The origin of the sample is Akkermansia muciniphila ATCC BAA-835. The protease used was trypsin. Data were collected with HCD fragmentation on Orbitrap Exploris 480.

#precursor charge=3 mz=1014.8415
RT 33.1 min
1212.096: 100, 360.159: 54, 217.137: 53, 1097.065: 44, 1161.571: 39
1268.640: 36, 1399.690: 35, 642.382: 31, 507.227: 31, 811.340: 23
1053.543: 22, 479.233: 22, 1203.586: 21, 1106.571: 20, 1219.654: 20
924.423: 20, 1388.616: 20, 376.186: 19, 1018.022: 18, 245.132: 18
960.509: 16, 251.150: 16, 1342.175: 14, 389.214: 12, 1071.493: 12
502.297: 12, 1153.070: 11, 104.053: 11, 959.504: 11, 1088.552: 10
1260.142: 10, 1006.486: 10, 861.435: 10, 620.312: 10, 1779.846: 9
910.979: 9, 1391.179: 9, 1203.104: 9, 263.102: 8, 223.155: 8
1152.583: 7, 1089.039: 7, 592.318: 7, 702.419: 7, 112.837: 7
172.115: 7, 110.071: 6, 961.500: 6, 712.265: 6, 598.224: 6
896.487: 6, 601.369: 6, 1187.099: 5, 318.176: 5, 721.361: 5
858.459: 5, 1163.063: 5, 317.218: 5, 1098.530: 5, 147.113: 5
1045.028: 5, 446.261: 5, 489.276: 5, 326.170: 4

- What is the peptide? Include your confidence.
  MIDFLTESADVVARGQGGNNAGHTVIANGK
Conf.: 99%

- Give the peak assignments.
  104.053 [imm. M]; 110.071 [imm. H]; 147.113 [y1]; 217.137 [a2]; 245.132 [b2]; 263.102 [DF internal]; 318.176 [y3]; 360.159 [b3]; 376.186 [IDF internal]; 389.214 [y4]; 479.233 [a4]; 502.297 [y5]; 507.227 [b4]; 592.318 [a5]; 601.369 [y6]; 620.312 [b5]; 702.419 [y7]; 721.361 [b6]; 861.435 [y18^2]; 896.487 [y9]; 910.979 [y19^2]; 960.509 [y20^2]; 1018.022 [y21^2]; 1045.028 [y22-17^2]; 1053.543 [y22^2]; 1088.552 [y23-17^2]; 1097.065 [y23^2]; 1152.583 [y24-18^2]; 1153.070 [y24-17^2]; 1161.571 [y24^2]; 1203.104 [y25-18^2]; 1203.586 [y25-17^2]; 1212.096 [y25^2]; 1260.142 [y26-17^2]; 1268.640 [y26^2]; 1342.175 [y27^2]; 1391.179 [y28-17^2]; 1399.690 [y28^2]
Likely also present: HLDCENVIFTTDPVEAVK/2 at m/z 1015.50, with 251.150 [b2]; 317.218 [y3]; 446.261 [y4]; 598.224 [b5]; 642.382 [y6]; 811.340 [b7]; 858.459 [y8]; 924.423 [b8]; 959.504 [y9]; 1071.493 [b9]; 1106.571 [y10]; 1219.654 [y11]; 1388.616 [b12]; 1779.846 [y16]